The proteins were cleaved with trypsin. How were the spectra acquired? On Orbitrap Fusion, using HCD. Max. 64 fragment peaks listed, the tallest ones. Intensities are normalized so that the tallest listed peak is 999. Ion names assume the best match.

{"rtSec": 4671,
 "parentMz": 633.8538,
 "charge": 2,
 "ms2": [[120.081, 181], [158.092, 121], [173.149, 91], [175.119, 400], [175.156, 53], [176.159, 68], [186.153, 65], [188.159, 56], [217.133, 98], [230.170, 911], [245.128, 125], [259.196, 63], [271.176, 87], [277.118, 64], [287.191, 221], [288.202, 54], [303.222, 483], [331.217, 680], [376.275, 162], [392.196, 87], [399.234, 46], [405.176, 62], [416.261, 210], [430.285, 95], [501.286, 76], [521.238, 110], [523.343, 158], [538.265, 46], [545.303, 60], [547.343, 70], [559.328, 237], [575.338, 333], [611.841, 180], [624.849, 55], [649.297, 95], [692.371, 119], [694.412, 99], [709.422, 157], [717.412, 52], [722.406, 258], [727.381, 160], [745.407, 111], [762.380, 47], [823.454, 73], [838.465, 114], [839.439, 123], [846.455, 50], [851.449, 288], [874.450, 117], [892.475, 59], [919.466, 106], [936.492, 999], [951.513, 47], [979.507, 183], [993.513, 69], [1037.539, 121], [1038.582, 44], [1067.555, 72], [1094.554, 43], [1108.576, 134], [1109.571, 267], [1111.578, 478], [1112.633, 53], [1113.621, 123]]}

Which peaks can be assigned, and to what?
y1 at 175.12 | y2 at 288.20 | y3 at 416.26 | y4 at 545.30 | y5 at 692.37 | y6 at 839.44 | y7 at 936.49 | b1 at 331.22 | b3 at 575.34 | b4 at 722.41 | b5 at 851.45 | b6 at 979.51 | y1-NH3 at 158.09 | y2-NH3 at 271.18 | y3-NH3 at 399.23 | y7-NH3 at 919.47 | a1 at 303.22 | a3 at 547.34 | a4 at 694.41 | a5 at 823.45 | a6 at 951.51 | precursor-H2O++ at 624.85 | internal PF-CO at 217.13 | internal PF at 245.13 | internal FE at 277.12 | internal PFF at 392.20 | internal FEQ at 405.18 | internal PFFE at 521.24 | internal PFFEQ at 649.30 | internal PFFEQL at 762.38 | F immonium at 120.08 | tag ion at 230.17

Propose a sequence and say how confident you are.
{"[+229.1629]-TPFFEQLR": "99%"}

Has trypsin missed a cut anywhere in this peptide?
It has none.

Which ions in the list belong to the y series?
y1, y2, y3, y4, y5, y6 and y7.

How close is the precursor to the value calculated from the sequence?
Theoretical m/z = 633.8558, thus error = -3.2 ppm.

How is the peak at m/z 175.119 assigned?
The ion y1 gives the peak at m/z 175.119; it corresponds to the last residue (R), charge 1+.